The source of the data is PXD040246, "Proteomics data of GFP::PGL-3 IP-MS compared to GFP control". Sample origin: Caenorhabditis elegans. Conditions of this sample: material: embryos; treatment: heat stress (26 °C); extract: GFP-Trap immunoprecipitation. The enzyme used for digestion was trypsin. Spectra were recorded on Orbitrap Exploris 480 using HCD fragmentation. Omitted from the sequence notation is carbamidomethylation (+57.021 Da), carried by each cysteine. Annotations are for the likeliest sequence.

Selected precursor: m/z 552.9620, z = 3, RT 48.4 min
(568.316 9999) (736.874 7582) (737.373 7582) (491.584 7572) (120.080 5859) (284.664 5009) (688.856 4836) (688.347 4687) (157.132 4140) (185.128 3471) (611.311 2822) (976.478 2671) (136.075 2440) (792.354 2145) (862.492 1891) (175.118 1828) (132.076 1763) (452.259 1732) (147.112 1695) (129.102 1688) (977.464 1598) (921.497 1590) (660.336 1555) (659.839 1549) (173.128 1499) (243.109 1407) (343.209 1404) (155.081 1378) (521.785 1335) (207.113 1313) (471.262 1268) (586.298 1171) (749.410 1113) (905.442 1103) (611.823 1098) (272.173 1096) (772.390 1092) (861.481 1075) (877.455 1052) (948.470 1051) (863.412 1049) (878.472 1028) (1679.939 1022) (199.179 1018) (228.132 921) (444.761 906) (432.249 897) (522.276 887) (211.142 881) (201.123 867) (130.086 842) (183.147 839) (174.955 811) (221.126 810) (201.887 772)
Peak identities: 175.118 -> y1 +R, 272.173 -> y2 +P, 343.209 -> y3 +A, 471.262 -> y4 +Q, 568.316 -> y5 +P, 284.664 -> y5(2+), 521.785 -> y9(2+), 586.298 -> y10(2+) +E, 659.839 -> y11(2+) +F, 688.347 -> y12(2+) +G, 736.874 -> y13(2+) +P, 491.584 -> y13(3+), 772.390 -> y14(2+) +A, 185.128 -> b2 +IA, 976.478 -> b9, 157.132 -> a2, 948.470 -> a9, 155.081 -> internal-PG, 183.147 -> internal-PL-CO, 211.142 -> internal-PL, 120.080 -> imm. F, 660.336 -> y11(2+) iso1, 737.373 -> y13(2+) iso1
What it could be:
1) IAPGFEEPLIPQAPR and a sodium ion in place of a proton (+21.982 Da), position not fixed by the fragments (strong)
Observed mass: 1655.864 Da